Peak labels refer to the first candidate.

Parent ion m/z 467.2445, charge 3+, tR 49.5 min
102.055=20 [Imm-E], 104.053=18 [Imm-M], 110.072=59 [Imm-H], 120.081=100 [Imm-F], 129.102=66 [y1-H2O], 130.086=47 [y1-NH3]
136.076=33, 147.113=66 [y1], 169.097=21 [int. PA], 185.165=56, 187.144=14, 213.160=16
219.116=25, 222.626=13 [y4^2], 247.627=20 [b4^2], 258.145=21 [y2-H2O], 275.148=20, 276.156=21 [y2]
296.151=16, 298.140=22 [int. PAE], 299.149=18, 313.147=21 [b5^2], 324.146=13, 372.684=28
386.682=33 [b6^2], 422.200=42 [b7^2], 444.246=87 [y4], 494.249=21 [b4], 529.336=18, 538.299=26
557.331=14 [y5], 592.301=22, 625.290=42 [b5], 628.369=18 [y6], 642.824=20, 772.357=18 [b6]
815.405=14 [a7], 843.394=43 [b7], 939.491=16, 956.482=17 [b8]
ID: HREAMFALPAEK [secure, 99%]
Chemical formula: C62H98N18O17S
Matched intensity: 72%
Organism: Mus musculus
Precursor neutral mass: 1398.712 Da
Order not fixed by the main ion series: H1-A4, P9-A10

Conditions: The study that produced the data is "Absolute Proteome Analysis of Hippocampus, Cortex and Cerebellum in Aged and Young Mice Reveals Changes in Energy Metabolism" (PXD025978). organism=Mus musculus. Sample conditions: strain: C57BL/10J; extract: SDS lysate, MED FASP LysC and trypsin digest. Proteolytic enzyme: trypsin. How were the spectra acquired? On Q Exactive HF, using HCD.